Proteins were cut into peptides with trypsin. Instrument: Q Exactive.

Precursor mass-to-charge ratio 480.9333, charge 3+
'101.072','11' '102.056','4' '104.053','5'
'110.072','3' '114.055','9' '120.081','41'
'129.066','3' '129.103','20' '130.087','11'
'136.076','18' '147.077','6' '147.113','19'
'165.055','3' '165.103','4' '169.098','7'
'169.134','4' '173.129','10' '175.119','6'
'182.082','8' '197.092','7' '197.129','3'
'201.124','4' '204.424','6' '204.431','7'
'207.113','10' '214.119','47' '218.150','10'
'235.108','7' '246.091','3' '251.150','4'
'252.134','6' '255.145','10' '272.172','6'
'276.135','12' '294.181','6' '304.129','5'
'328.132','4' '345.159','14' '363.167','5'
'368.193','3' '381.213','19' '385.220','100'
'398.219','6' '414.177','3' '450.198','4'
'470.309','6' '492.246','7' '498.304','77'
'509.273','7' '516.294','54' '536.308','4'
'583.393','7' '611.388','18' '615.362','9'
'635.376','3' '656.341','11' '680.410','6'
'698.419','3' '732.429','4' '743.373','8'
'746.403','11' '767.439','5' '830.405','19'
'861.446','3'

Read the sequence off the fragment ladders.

In neutral form, the 3+ precursor at m/z 480.9333 has a mass of 1439.778 Da.

y ladder as read from the C-terminus, with water plus a proton (19.018) as the base:
y1 147.113: +128.095 = K
y2 218.150: +71.037 = A
y3 381.213: +163.063 = Y
y4 509.273: +128.060 = Q
y5 656.341: +147.068 = F
y6 743.373: +87.032 = S
y7 830.405: +87.032 = S
Delta mass, final y ion to intact peptide (MH+): 610.38 = a gap, left open

b ions in order from the N-terminus, measured from a proton (1.007):
b? 385.220: +384.213 = a gap, left open
b? 498.304: +113.084 = L/I
b? 611.388: +113.084 = L/I
b? 698.419: +87.031 = S

What the steps support is (384.213 Da)LLSSFQYAK; they leave the rest open. L = Leu or Ile.

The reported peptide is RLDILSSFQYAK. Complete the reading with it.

RLD accounts for the 384.213 gap (calc. 384.212).
Peptide mass: 1439.777 Da (calculated).

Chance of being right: 0.99
Explained peaks:
immonium Q	101.072
immonium F	120.081
y1-H2O	129.103
y1-NH3	130.087
immonium Y	136.076
y1	147.113
y2-NH3	201.124
int SF-CO	207.113
y2	218.150
int SF	235.108
int FQ	276.135
int SFQ	363.167
b3-NH3	368.193
y3	381.213
b3	385.220
int SSFQ	450.198
a4	470.309
y4-NH3	492.246
b4	498.304
y4	509.273
a5	583.393
b5	611.388
y5	656.341
b6-H2O	680.410
b6	698.419
y6	743.373
b7-H2O	767.439
y7	830.405